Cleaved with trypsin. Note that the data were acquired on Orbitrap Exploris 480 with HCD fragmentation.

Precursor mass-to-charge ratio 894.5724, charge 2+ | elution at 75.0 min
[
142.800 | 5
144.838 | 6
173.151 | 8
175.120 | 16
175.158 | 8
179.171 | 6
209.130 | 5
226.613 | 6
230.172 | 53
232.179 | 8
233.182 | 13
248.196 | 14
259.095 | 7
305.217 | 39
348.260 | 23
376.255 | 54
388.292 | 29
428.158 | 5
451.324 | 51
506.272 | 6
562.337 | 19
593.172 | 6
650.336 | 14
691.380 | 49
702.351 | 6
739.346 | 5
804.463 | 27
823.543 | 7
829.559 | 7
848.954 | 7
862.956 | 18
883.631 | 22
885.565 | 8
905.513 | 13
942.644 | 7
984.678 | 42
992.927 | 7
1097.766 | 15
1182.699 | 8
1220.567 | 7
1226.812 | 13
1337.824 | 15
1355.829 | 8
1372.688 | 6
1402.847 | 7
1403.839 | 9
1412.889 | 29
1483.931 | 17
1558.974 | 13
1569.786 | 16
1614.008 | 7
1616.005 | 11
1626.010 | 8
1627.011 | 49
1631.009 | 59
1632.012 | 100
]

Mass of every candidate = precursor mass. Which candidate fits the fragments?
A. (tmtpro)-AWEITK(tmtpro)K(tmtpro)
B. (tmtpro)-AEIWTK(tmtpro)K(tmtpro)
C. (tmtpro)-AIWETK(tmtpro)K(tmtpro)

(tmtpro)-AWEITK(tmtpro)K(tmtpro), choice A. Series b and y, matched ions: 12 for A, 8 for B and 8 for C.

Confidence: very strong, 99%
Interpreted peaks:
305.22 cleaved tag
348.26 a1
376.26 b1
451.32 y1
562.34 b2
691.38 b3
804.46 b4
883.63 y2
885.57 parent-H2O^2+
905.51 b5
984.68 y3
1097.77 y4
1226.81 y5
1337.82 b6
1412.89 y6